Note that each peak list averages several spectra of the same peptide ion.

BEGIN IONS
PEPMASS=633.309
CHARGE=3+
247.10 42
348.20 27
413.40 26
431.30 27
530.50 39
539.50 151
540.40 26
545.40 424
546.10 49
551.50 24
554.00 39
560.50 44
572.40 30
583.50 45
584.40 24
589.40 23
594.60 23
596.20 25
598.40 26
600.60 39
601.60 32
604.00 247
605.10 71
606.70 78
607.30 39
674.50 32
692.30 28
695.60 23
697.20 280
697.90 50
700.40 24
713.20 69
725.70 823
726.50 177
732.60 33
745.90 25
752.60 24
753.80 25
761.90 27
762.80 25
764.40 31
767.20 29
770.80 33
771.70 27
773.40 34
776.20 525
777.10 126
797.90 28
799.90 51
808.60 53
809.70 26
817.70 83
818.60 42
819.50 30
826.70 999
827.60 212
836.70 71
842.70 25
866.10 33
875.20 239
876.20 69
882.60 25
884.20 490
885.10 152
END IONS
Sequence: MDTTGWSQARFEEIVK [0.99]
Formula: C83H128N22O27S
Calculated monoisotopic mass: 1896.9040 Da
Explained intensity: 57%
Cleavages seen: 6 of 15
What each peak is:
y14(2+) 826.70
y12(2+) 725.70
y13(2+) 776.20
y15(2+) 884.20
y11(2+) or b12-18(2+) 697.20
y10(2+) 604.00
y15-18(2+) 875.20
y14-18(2+) or b14-18(2+) 817.70
b2 247.10
y6 764.40
b6 692.30
b3 348.20

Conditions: Biological source: Schizosaccharomyces pombe. Fragmentation type: CID. The fragment scans are low resolution (about ±0.5 m/z).